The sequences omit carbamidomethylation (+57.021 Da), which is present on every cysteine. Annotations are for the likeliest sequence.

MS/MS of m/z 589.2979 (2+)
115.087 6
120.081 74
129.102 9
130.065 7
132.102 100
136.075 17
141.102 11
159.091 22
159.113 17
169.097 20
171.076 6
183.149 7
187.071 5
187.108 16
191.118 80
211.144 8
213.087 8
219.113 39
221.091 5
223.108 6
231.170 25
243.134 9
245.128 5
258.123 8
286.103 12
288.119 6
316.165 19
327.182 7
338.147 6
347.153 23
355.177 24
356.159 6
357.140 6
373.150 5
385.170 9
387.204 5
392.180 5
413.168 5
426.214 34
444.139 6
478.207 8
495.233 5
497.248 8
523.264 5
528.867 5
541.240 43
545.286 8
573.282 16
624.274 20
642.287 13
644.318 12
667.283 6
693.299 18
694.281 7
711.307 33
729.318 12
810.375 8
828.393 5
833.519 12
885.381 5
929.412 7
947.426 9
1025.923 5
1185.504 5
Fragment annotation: Imm-F = 120.081; y(1) = 132.102; internal-PA-CO = 141.102; Imm-W = 159.091; internal-SV-CO = 159.113; internal-PA = 169.097; internal-AD = 187.071; internal-SV = 187.108; a(2) = 191.118; b(2) = 219.113; y(2) = 231.170; internal-FP = 245.128; internal-AW = 258.123; internal-ADT = 288.119; b(3) = 316.165; internal-PAW = 355.177; internal-WAD = 373.150; b(4) = 387.204; internal-PAWA = 426.214; internal-PAWAD = 541.240; a(5) = 545.286; b(5) = 573.282; internal-PAWADT = 642.287; b(6) = 644.318; b(9)-H2O = 929.412; b(9) = 947.426
Leading candidate: AFPAWADTSVL (confidence 99%)
Modifications: none; Molecular formula: C56H80N12O16; Calculated mass: 1176.5815 Da; Mass error: -0.2 ppm; Explained intensity: 65%; Cleavages seen: 7 of 10; Source protein: Methylmalonate-semialdehyde/malonate-semialdehyde dehydrogenase [acylating], mitochondrial (ALDH6A1, Q02252); Species: Homo sapiens; Stretches of unproven order: A1-F2, D7-S9

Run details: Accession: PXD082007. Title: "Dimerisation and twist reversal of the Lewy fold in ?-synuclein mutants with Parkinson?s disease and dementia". Sampled organism(s): Homo sapiens. Proteolytic enzyme: trypsin. Fragmentation technique: HCD.